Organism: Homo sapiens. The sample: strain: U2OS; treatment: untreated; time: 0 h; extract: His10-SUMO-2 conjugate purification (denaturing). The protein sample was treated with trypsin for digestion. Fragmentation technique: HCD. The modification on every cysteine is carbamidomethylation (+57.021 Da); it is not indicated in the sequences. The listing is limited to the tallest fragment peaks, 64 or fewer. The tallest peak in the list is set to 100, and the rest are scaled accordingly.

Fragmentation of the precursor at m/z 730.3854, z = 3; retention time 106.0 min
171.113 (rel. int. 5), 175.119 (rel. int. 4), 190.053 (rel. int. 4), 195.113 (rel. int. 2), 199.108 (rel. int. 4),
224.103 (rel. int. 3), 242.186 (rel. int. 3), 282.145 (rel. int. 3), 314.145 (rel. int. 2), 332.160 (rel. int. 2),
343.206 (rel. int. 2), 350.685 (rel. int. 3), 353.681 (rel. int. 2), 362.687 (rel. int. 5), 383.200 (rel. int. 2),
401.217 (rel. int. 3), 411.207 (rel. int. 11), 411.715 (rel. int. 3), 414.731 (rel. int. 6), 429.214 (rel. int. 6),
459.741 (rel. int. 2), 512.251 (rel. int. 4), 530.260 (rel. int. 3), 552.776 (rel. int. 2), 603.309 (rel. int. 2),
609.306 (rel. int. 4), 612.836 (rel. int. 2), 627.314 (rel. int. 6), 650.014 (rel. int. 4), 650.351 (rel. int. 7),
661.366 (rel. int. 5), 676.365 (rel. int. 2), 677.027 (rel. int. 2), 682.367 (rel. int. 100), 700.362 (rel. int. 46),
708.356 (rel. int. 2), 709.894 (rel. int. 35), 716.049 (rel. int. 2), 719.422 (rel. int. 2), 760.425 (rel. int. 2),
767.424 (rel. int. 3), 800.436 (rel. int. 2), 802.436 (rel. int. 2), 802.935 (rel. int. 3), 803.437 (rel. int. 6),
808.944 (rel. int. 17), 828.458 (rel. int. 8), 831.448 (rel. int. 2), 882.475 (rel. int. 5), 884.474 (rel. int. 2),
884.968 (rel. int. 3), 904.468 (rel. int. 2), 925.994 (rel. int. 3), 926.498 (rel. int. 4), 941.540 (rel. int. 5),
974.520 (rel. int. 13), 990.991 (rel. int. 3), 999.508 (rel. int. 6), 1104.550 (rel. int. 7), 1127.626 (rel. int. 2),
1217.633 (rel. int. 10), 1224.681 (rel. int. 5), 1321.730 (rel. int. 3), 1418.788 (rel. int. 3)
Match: [Carbamyl]-TPPSFPTPPPWLKPGELER (prob. 0.99)
PTMs: carbamylation on the N-terminus
Chemical formula: C103H153N25O28
Theoretical neutral mass: 2188.1317 Da
Explained intensity: 78%
Source protein: Autism susceptibility gene 2 protein (AUTS2, Q8WXX7)
Protein positions: 799-817
Species: Homo sapiens
Neutral mass: 2188.134 Da
Order taken from the database: G15-E18
What each peak is:
- 175.12: y1
- 603.31: y5
- 700.36: y6
- 350.69: y6++
- 828.46: y7
- 414.73: y7++
- 941.54: y8
- 1127.63: y9
- 1224.68: y10
- 612.84: y10++
- 1321.73: y11
- 661.37: y11++
- 1418.79: y12
- 709.89: y12++
- 760.43: y13++
- 808.94: y14++
- 882.48: y15++
- 925.99: y16++
- 974.52: y17++
- 650.01: y17+++
- 682.37: y18+++
- 800.44: y14-NH3++
- 224.10: b2-H2O
- 999.51: b18-NH3++
- 171.11: int(PT-CO)
- 195.11: int(PP)
- 199.11: int(PT)
- 242.19: int(LK)
- 282.15: int(PPS)
- 332.16: int(PSF)
- 429.21: int(PPSF)
- 530.26: int(PSFPT)
- 627.31: int(PPSFPT)
- 719.42: int(PPPWLK)
- 650.35: y17+++ iso1
- 926.50: y16++ iso1